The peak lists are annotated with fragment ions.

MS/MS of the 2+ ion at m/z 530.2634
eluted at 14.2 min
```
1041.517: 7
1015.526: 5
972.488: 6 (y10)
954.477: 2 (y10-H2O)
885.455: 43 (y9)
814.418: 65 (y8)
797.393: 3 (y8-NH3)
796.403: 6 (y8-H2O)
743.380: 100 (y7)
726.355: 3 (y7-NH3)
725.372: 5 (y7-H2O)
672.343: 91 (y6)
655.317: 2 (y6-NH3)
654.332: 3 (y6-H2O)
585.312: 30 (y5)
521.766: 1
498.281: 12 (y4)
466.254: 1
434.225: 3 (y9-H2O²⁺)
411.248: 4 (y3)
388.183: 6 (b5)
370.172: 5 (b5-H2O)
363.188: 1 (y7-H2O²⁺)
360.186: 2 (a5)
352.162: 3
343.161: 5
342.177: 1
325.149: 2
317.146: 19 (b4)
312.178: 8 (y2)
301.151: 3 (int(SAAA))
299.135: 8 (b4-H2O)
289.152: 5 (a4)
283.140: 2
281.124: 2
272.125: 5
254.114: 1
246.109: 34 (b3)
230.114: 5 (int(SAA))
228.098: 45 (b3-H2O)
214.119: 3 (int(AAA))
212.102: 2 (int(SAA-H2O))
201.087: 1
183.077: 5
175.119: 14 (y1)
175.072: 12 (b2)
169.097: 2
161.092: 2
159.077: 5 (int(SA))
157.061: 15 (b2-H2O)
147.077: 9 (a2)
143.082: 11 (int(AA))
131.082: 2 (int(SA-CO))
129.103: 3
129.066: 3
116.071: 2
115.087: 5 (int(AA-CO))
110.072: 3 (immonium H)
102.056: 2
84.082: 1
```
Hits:
1. SSAAASSSVHR (near certain)
Molecular formula: C41H70N16O17; Theoretical neutral mass: 1058.5105 Da; Precursor mass error: +1.7 ppm; Share of listed intensity explained: 91%; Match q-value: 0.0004; Protein: T-box transcription factor TBX3 (TBX3, O15119); Residues: 615-625; Protein's organism: Homo sapiens; Observed mass: 1058.512 Da

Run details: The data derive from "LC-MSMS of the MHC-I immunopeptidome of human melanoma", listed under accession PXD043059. The sample is from Homo sapiens. Conditions of this sample: extract: MHC class I immunoprecipitated peptides. The analysis was done without digesting the sample with a protease. The instrument was orbitrap.